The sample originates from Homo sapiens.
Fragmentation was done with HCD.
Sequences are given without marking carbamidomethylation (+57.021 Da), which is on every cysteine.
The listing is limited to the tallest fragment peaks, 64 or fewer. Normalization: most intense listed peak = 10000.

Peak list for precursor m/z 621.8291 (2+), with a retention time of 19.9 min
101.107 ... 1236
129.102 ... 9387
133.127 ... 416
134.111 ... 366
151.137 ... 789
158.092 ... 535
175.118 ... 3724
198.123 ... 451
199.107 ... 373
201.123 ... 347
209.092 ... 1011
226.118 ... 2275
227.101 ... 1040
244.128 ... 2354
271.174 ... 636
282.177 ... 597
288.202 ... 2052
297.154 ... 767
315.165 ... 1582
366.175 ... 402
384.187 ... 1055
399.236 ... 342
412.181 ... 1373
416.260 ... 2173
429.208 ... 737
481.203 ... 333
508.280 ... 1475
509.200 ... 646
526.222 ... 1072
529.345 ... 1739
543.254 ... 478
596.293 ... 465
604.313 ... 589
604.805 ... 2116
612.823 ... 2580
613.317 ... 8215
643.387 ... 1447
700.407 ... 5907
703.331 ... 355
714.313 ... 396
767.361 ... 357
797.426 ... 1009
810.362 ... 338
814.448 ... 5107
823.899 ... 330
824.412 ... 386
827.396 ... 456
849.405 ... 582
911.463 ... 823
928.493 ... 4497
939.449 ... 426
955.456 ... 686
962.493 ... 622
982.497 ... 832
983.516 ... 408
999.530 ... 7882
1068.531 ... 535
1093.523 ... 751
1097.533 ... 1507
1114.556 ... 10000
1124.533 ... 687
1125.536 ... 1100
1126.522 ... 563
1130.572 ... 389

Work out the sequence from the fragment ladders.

Precursor m/z 621.8291 at 2+ works out to 1241.644 Da neutral mass.

y ions: C-terminus first, starting mass water plus a proton (19.018):
y1 175.118: +156.100 = R
y2 288.202: +113.084 = L/I
y3 416.260: +128.058 = Q
y4 529.345: +113.085 = L/I
y5 643.387: +114.042 = N
y6 700.407: +57.020 = G
y7 814.448: +114.041 = N
y8 928.493: +114.045 = N
y9 999.530: +71.037 = A
y10 1114.556: +115.026 = D
From: last y ion; to: whole peptide (MH+); difference: 128.09 = K

b ladder, read from the N-terminal end, beginning with a proton (1.007):
b2 244.128: +243.121 = perhaps D + K, or G + W, or R + S (order unknown)
b3 315.165: +71.037 = A
b4 429.208: +114.043 = N
b5 543.254: +114.046 = N
b7 714.313: +171.059 = perhaps G + N (order unknown)
b8 827.396: +113.083 = L/I
b9 955.456: +128.060 = Q
b10 1068.531: +113.075 = L/I
Going from the last b ion to the whole peptide (MH+ minus water): 156.11 = R

The sequence assigned to this spectrum is KDANNGNLQLR, and its computed mass is 1241.648 Da. Note that the steps do not separate L from I.

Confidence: very strong
Matched peaks: a1+ 101.107 | y1-NH3+ 158.092 | y1+ 175.118 | b2-H2O+ 226.118 | b2-NH3+ 227.101 | b2+ 244.128 | y2-NH3+ 271.174 | y2+ 288.202 | b3-H2O+ 297.154 | b3+ 315.165 | y3-NH3+ 399.236 | b4-NH3+ 412.181 | y3+ 416.260 | b4+ 429.208 | b5-NH3+ 526.222 | y4+ 529.345 | b5+ 543.254 | precursor-H2O++ 612.823 | precursor-NH3++ 613.317 | y5+ 643.387 | y6+ 700.407 | b7+ 714.313 | y7-NH3+ 797.426 | y7+ 814.448 | b8+ 827.396 | y8-NH3+ 911.463 | y8+ 928.493 | b9+ 955.456 | y9-NH3+ 982.497 | y9+ 999.530 | b10+ 1068.531 | y10-NH3+ 1097.533 | y10+ 1114.556